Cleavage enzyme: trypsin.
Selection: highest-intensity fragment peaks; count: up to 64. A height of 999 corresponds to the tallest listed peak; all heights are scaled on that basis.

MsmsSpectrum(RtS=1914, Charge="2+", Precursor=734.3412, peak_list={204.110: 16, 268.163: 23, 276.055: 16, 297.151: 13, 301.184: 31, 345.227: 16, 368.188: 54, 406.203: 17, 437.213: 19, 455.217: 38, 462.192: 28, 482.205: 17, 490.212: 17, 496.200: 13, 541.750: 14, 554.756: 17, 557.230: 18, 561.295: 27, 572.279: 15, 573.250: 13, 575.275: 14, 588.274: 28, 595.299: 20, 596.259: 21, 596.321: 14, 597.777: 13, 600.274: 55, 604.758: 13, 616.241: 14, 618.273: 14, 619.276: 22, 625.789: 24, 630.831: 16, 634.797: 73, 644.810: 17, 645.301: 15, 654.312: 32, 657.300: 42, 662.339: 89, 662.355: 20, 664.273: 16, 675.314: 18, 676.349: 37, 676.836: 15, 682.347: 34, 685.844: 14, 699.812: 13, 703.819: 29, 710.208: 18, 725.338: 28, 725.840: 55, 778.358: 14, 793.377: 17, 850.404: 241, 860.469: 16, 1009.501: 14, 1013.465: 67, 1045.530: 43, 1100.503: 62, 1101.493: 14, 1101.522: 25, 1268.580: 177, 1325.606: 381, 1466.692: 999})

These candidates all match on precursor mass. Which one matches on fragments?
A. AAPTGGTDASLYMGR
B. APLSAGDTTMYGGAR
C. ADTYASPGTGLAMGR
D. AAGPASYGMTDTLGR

Best fit: D
b and y ions matched in the spectrum: 3 for A, 1 for B, 0 for C and 14 for D.

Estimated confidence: 99%
Ions assigned:
345.227 y3 +LGR
561.295 y5 +DT
662.339 y6 +T
793.377 y7 +M
850.404 y8 +G
1013.465 y9 +Y
1100.503 y10 +S
1268.580 y12 +PA
634.797 y12^2
1325.606 y13 +G
297.151 b4
368.188 b5 +A
455.217 b6 +S
618.273 b7 +Y
675.314 b8 +G
541.750 y10-H2O^2
625.789 y12-H2O^2
654.312 y13-H2O^2
437.213 b6-H2O
600.274 b7-H2O
657.300 b8-H2O
725.338 p-H2O^2
725.840 p-NH3^2